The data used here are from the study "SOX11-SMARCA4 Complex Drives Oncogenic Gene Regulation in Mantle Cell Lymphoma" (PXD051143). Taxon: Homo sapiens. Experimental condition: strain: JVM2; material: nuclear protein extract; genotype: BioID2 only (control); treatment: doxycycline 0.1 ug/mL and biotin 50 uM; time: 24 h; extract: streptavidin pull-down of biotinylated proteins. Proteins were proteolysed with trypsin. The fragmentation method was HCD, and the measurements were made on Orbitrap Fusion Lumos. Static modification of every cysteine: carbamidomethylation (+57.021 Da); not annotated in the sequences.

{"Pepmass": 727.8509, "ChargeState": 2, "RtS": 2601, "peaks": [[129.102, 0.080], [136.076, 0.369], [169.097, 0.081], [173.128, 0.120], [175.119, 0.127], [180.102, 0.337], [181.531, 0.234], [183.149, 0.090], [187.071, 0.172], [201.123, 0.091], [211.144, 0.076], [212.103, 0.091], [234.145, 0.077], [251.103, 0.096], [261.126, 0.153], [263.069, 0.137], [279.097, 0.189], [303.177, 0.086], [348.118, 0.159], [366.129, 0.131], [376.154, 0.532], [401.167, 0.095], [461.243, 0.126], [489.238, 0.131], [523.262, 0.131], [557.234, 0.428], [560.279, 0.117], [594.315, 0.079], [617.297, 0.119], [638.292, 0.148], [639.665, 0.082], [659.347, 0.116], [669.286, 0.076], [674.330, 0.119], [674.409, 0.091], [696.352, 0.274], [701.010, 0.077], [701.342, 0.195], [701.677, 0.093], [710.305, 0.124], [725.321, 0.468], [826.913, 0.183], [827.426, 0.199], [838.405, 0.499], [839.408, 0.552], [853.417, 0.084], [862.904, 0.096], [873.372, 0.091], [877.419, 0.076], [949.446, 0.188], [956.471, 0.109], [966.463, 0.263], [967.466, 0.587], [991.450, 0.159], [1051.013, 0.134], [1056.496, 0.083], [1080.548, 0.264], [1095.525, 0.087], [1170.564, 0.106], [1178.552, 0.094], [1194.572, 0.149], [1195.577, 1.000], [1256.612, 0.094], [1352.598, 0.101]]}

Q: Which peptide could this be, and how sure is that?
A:
1. LM(ox)DLQLSDSNFR, confident

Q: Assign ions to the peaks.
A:
175.119	y1
523.262	y4
638.292	y5
725.321	y6
838.405	y7
966.463	y8
1194.572	y10
261.126	b2
376.154	b3
489.238	b4
617.297	b5
949.446	y8-NH3
461.243	a4

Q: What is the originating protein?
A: THO complex subunit 1 (THOC1, Q96FV9), residues 307 to 318.

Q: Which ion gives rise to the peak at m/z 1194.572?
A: The peak at m/z 1194.572 is the ion y10, which here means the last 10 residues (DLQLSDSNFR), charge 1+.

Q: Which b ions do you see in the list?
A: b2, b3, b4 and b5.

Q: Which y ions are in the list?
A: y1, y4, y5, y6, y7, y8 and y10.